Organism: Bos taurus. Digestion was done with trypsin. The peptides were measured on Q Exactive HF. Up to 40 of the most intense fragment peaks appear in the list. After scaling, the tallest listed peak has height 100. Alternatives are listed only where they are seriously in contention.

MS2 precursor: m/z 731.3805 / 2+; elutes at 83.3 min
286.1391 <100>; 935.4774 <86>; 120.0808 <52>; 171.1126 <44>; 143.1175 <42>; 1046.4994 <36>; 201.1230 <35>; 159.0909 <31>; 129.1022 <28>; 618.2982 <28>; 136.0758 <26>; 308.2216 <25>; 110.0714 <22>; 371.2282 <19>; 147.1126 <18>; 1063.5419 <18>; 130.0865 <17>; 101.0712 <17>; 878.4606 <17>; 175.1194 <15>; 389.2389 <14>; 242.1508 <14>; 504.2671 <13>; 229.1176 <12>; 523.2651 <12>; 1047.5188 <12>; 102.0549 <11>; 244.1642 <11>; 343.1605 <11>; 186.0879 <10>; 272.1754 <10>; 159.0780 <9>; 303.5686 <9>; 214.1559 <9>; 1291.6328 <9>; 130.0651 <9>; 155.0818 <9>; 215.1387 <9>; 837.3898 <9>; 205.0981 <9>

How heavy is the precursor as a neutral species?
1460.746 Da [(m/z − 1.00728) × 2].

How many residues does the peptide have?
13 amino acid residues.

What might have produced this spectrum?
GLDLQGFLNDLEK - firm

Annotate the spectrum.
101.0712: imm(Q), 102.0549: imm(E), 120.0808: imm(F), 129.1022: y1-H2O, 130.0865: y1-NH3, 143.1175: a2, 147.1126: y1, 171.1126: b2, 186.0879: internal QG, 201.1230: internal LD-CO, 205.0981: internal GF, 214.1559: internal LQ-CO, 229.1176: internal LD, 242.1508: internal LQ, 286.1391: b3, 343.1605: internal LND, 371.2282: y3-H2O, 389.2389: y3, 504.2671: y4, 523.2651: y9-H2O++, 878.4606: y7, 935.4774: y8, 1063.5419: y9

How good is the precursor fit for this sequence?
The calculated m/z is 731.3828, so the error is -3.2 ppm.

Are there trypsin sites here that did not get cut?
No, none.

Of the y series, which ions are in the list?
y1, y3, y4, y7, y8 and y9.

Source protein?
Aspartate aminotransferase, cytoplasmic (GOT1, P33097), residues 168 to 180.